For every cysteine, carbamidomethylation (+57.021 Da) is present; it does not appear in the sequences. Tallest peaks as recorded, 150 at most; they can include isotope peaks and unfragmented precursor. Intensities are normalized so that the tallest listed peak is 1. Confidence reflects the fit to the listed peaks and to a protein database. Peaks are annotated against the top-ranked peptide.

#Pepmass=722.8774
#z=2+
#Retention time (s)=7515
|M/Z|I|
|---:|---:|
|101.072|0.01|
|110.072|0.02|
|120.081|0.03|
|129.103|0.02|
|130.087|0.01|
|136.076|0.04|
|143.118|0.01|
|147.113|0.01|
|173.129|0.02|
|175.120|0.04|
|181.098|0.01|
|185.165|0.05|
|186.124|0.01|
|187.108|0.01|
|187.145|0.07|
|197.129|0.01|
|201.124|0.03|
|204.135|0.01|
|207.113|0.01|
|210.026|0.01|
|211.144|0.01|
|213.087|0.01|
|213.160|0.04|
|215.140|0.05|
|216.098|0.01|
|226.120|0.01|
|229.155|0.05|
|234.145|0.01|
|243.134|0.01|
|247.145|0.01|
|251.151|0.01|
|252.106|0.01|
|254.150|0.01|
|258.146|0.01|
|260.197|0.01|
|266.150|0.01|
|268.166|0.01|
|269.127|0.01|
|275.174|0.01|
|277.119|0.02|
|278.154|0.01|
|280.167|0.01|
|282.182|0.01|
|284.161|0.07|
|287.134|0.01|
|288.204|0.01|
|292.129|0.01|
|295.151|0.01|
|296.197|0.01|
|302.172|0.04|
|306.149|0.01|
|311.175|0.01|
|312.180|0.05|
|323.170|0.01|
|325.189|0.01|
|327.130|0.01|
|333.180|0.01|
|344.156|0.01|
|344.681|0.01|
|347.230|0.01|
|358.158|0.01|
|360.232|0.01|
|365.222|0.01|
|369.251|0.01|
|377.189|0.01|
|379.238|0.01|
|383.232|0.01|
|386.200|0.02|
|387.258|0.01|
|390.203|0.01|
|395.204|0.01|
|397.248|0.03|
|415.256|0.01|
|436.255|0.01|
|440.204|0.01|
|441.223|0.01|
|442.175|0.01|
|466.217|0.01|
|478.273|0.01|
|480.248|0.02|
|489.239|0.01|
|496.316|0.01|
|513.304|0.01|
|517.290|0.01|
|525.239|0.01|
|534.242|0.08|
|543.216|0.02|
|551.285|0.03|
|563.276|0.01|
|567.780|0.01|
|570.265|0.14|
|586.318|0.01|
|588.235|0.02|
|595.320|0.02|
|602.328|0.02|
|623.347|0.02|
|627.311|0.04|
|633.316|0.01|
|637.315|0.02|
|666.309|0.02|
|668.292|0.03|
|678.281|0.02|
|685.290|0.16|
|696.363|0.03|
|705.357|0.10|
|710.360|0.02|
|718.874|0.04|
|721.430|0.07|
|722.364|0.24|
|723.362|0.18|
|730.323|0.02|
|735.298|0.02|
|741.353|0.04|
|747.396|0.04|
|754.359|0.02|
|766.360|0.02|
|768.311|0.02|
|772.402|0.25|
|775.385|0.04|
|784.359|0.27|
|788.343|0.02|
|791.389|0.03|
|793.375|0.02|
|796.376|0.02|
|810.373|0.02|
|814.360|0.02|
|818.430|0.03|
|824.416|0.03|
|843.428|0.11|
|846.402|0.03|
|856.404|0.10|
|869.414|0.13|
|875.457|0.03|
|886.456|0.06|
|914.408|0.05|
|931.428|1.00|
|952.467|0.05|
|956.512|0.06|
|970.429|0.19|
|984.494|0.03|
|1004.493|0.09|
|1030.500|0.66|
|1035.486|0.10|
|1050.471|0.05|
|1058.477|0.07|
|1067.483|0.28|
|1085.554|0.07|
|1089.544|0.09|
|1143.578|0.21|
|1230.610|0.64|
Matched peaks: imm H 110.072, imm F 120.081, internal LS-CO 173.129, y1+ 175.120, a2+ 187.145, b2-H2O+ 197.129, internal LS 201.124, b2+ 215.140, internal VF 247.145, b3-H2O+ 284.161, y2-NH3+ 295.151, b3+ 302.172, y2+ 312.180, internal LVF 360.232, b4-H2O+ 397.248, b4+ 415.256, y3+ 441.223, y7++ 466.217, b5-H2O+ 496.316, y4+ 570.265, y5+ 685.290, y6-H2O+ 766.360, y6+ 784.359, y7-NH3+ 914.408, y7+ 931.428, y8+ 1030.500, y9+ 1143.578, y10+ 1230.610
Candidates: {"TLSLVFVDEEHR": "almost certain"}
PTMs: none
Elemental formula: C64H101N17O21
Calculated mass: 1443.7358 Da
Mass error: +3.1 ppm
Share of listed intensity explained: 48%
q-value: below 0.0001
Precursor neutral mass: 1443.740 Da
Probably co-isolated: VLYPNDNFFEGK/2 at m/z 721.85, with y1+ 147.113, y2+ 204.135, b2+ 213.160, y3+ 333.180, y4+ 480.248, y5+ 627.311, y8+ 970.429, y9+ 1067.483

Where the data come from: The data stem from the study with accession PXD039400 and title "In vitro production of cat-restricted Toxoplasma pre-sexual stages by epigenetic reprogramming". The study covers Homo sapiens and Toxoplasma gondii RH. Sample conditions: strain: RH AP2XII-1 mAID / AP2XI-2 mAID; material: infected human foreskin fibroblast cells; genotype: AP2XII-1 and AP2XI-2 conditional double knockdown (auxin-inducible degron); treatment: indole-3-acetic acid (AP2 depletion); time: 48 h; medium: DMEM with 10% fetal bovine serum. Cleaved with trypsin. Recorded on Q Exactive HF.